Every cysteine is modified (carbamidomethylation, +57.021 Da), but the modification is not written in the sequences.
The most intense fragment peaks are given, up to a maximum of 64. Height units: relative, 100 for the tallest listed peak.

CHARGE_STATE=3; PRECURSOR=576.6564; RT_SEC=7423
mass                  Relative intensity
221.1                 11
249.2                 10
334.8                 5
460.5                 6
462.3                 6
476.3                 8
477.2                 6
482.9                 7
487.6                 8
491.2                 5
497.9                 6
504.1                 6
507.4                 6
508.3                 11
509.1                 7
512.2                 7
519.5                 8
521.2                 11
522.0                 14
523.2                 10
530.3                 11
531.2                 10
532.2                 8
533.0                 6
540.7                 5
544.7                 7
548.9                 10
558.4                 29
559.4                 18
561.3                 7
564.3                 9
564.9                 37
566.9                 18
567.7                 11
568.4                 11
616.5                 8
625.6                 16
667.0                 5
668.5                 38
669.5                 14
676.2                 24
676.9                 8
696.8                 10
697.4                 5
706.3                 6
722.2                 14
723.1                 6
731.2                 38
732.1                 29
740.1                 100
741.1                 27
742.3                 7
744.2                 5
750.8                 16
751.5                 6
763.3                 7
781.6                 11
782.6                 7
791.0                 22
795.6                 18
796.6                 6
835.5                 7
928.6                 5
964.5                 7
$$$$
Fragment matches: 568.4 [y4]; 696.8 [y11^2]; 740.1 [y12^2]; 791.0 [y13^2]; 249.2 [b2]; 530.3 [b9^2]; 221.1 [a2]
Proposed sequence: FTSIRIDP(ox)ITHRQK
Match confidence: doubtful
Neutral mass: 1726.947 Da

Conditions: Taxon: Sus scrofa domesticus. Conditions of this sample: material: decellularized breast fatty tissue extracellular matrix. Digested with trypsin. Tandem mass spectra were obtained on LTQ Orbitrap Elite. Fragments were measured at unit resolution, so match them within 0.5 m/z.